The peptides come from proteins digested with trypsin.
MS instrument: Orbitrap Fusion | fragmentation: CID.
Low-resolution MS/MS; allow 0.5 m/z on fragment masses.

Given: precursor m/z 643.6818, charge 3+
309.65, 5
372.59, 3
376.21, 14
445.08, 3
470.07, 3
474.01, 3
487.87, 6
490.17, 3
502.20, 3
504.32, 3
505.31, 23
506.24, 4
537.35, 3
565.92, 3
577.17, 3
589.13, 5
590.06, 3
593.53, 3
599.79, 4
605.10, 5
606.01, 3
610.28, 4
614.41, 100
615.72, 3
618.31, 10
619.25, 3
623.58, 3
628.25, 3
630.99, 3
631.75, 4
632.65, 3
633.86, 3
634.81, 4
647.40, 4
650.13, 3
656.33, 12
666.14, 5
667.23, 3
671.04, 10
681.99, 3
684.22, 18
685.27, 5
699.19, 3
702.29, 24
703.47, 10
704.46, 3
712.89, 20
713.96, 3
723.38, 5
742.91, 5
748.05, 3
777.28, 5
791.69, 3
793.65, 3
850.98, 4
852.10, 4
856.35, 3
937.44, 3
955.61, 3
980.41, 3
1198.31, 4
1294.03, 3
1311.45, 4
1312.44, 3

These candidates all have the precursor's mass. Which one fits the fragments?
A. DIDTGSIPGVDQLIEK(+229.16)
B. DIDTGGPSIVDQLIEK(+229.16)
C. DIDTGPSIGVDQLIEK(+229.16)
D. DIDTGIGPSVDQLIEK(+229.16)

Candidate A. b and y ions matched in the spectrum: 21 for A, 18 for B, 18 for C and 17 for D.

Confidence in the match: 99%
Assignments: {"y9^2": 614.41, "b7": 702.29, "y2": 505.31, "b14^2": 712.89, "b7-H2O": 684.22, "y1": 376.21, "b13^2": 656.33, "y3": 618.31, "y10^2": 671.04, "b7 isotope": 703.47, "b7-H2O isotope": 685.27, "b6": 589.13, "b15^2": 777.28, "y3^2": 309.65, "y12^2": 742.91, "y14^2": 850.98, "y2 isotope": 506.24, "b12^2": 599.79, "b10-H2O": 937.44, "y3 isotope": 619.25, "y8^2": 565.92, "b5": 502.20, "b4": 445.08, "b9": 856.35}